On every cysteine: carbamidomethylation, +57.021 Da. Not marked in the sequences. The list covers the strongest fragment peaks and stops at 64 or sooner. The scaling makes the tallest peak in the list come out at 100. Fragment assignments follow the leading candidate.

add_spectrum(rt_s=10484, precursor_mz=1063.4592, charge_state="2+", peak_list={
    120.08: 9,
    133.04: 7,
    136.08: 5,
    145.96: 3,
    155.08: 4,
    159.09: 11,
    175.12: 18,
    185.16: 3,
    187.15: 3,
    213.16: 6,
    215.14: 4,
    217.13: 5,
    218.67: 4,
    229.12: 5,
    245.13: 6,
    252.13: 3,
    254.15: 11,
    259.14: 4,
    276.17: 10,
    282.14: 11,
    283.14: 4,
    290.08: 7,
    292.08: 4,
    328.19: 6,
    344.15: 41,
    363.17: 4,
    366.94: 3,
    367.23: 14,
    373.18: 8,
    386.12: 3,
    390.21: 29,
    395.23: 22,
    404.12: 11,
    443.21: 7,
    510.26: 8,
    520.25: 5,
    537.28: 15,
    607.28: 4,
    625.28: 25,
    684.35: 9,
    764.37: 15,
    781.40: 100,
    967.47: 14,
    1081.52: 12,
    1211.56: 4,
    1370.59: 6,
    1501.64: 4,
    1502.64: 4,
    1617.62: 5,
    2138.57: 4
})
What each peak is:
120.08,F immonium
133.04,C(cam) immonium
155.08,a2
159.09,W immonium
175.12,y1
185.16,VL-CO internal
213.16,VL internal
217.13,PF-CO internal
229.12,LD internal
245.13,PF internal
254.15,a3
259.14,y2-NH3
276.17,y2
282.14,b3
290.08,CE internal
292.08,MC internal
328.19,VLD internal
344.15,LDD internal
367.23,a4
373.18,y3-NH3
386.12,CEN-H2O internal
390.21,y3
395.23,b4
404.12,CEN internal
443.21,VLDD internal
510.26,b5
520.25,y4-NH3
537.28,y4
607.28,b6-H2O
625.28,b6
684.35,y5
764.37,y6-NH3
781.40,y6
967.47,y7
1081.52,y8
1370.59,y10
1501.64,y11
1502.64,y11 M+1
Peptide matches:
#1 [Gln->pyro-Glu]-QAVLDDMCENWPFFNTR, firm, 99%
Modifications: cyclisation to pyroglutamate on the N-terminus
Molecular formula: C94H132N24O29S2
Theoretical neutral mass: 2124.9033 Da
Precursor error: +0.2 ppm
Intensity explained: 91%
Bonds covered: 13 of 16
Source protein: Phosphoenolpyruvate carboxylase (ppc, B4F183)
Position in protein: 746-762
Neutral mass: 2124.904 Da

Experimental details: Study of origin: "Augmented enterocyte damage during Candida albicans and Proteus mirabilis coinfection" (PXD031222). Species listed for the study: Candida albicans and Proteus mirabilis HI4320. Sample details: strain: HI4320; medium: KBM cell culture medium; treatment: none (unconditioned medium); time: 5 h. Cleaved with trypsin. Acquired on Q Exactive HF.